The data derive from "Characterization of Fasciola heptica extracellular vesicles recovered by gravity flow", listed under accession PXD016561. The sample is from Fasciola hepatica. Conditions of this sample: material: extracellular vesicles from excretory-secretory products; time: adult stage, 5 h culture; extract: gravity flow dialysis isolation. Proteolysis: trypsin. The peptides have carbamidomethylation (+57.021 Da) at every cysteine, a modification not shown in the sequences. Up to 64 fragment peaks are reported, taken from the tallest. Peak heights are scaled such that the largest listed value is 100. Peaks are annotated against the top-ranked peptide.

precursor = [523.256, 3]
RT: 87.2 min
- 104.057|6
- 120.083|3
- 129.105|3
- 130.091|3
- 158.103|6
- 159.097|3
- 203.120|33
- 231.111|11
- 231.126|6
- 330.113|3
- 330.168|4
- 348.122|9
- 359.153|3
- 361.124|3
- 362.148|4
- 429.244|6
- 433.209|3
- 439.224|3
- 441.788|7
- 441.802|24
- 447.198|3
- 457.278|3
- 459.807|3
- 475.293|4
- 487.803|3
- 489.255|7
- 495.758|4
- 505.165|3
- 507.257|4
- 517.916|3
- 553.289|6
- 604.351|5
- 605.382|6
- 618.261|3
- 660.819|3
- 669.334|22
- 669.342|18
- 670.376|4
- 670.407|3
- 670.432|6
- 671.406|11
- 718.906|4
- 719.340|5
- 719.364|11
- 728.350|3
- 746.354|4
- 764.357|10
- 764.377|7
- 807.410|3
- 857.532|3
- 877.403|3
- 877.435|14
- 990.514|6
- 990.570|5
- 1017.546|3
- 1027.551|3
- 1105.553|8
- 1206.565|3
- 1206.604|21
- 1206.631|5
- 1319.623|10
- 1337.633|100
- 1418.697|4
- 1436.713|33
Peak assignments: 475.293: y4, 764.357: y6, 877.435: y7, 439.224: y7^2, 990.514: y8, 1105.553: y9, 553.289: y9^2, 1206.604: y10, 1337.633: y11, 669.334: y11^2, 1436.713: y12, 457.278: y4-H2O, 746.354: y6-H2O, 1319.623: y11-H2O, 660.819: y11-NH3^2, 1418.697: y12-H2O, 203.120: a2, 330.113: int(MTD-H2O), 330.168: int(TDL), 348.122: int(MTD)
Interpretation: MVMTDLLCEAKEK
Est. probability: 0.99
PTMs: only the fixed ones; Molecular formula: C65H114N16O22S3; Monoisotopic mass: 1566.7456 Da; Intensity explained: 56%; Backbone bonds with an ion: 8 of 12; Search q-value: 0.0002